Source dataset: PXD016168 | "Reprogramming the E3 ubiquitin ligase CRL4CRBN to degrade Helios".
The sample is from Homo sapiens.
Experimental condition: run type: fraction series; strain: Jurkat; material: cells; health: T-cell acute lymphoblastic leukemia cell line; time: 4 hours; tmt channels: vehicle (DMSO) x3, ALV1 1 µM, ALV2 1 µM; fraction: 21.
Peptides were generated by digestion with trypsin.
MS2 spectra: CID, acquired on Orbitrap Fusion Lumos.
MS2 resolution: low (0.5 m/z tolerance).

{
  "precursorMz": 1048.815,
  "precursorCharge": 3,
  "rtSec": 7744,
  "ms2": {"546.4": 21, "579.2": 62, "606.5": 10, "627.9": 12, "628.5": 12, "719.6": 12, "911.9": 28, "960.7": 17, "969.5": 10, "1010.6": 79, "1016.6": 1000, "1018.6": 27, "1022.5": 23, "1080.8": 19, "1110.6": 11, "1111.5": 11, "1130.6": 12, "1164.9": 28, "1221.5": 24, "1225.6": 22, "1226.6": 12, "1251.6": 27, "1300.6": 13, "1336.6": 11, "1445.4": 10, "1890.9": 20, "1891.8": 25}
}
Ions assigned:
- 606.5: y3
- 719.6: y4
- 546.4: b4
- 1110.6: b9
- 1225.6: b10
- 1890.9: b15
- 579.2: y8-H3PO4++
- 911.9: y13-H3PO4++
- 1251.6: y19-H3PO4++
- 1164.9: b19-H3PO4++
- 1221.5: b20-H3PO4++
- 1016.6: precursor-H3PO4+++
- 1226.6: b10 iso1
- 1891.8: b15 iso1
Possible peptides:
  [TMT6plex]-GSGDTSNFDDYEEEDIRVS[Phospho]ITEK[TMT6plex] | fairly high, 85%
  something else | very low, 15%
Mods: a TMT 6/10/11-plex tag on the N-terminus, phosphorylation on S19 and a TMT 6/10/11-plex tag on K23; Chemical formula: C124[13C]8H205N30[15N]2O54P; Calculated monoisotopic mass: 3143.4226 Da; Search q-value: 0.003; Neutral mass: 3143.423 Da; Stretches of unproven order: G1-D4, T5-D9, Y11-D15, I16-S19, T21-K23